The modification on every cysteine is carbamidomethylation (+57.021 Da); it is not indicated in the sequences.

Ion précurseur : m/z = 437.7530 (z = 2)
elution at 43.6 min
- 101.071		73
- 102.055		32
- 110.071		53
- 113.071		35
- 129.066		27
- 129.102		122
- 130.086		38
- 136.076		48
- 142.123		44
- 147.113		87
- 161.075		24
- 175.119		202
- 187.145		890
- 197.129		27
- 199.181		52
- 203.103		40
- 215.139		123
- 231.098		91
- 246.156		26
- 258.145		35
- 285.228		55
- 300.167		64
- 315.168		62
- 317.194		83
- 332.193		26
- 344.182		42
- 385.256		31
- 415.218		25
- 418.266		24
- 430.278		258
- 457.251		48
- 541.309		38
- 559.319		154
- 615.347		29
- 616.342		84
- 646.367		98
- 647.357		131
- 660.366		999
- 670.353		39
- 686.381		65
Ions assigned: 175.119 is y1 +R; 246.156 is y2 +A; 317.194 is y3 +A; 430.278 is y4 +I; 559.319 is y5 +E; 660.366 is y6 +T; 215.139 is b2 +TI; 300.167 is y3-17; 541.309 is y5-18; 197.129 is b2-18; 187.145 is a2; 203.103 is int TE-28; 231.098 is int TE; 344.182 is int ITE; 415.218 is int TEIA; 102.055 is immonium E
First choice: TITEIAAR (confidence 99%)
Mods: none
Molecular formula: C37H67N11O13
Calculated mass: 873.4920 Da
Precursor error: -0.6 ppm
Intensity explained: 70%
Precursor neutral mass: 873.491 Da
Order not shown by the fragments: T1-I2

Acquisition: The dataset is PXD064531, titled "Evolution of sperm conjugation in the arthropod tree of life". Experimental condition: organism: Cuerna striata; material: spermatostyles (pooled from several males); extract: SDS-PAGE gel slice, in-gel tryptic digest; fraction: gel slice 2. Enzymatic digestion was performed using trypsin. Instrument: Orbitrap Fusion Lumos.